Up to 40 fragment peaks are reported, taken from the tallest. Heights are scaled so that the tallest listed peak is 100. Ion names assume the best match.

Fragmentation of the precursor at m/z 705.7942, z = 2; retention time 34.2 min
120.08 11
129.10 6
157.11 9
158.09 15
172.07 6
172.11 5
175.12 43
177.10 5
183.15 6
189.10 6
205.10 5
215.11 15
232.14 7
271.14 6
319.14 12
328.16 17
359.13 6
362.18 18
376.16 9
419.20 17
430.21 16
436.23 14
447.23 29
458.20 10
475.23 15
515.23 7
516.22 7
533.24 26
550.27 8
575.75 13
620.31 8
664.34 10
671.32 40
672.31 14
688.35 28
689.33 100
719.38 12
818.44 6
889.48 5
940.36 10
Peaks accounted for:
129.10 → y1-18
575.75 → y10^2+
940.36 → y8
Likeliest peptide: EMPLC[Carbamidomethyl]DQDSTSK (prob. 0.60)
Observed mass: 1409.574 Da

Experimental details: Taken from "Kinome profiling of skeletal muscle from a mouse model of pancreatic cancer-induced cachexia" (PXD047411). Derived from Mus musculus. Sample conditions: strain: C57BL/6J; material: quadriceps muscle; extract: multiplexed kinase inhibitor bead enrichment. Proteins were cut into peptides with trypsin. How were the spectra acquired? On Q Exactive HF, using HCD.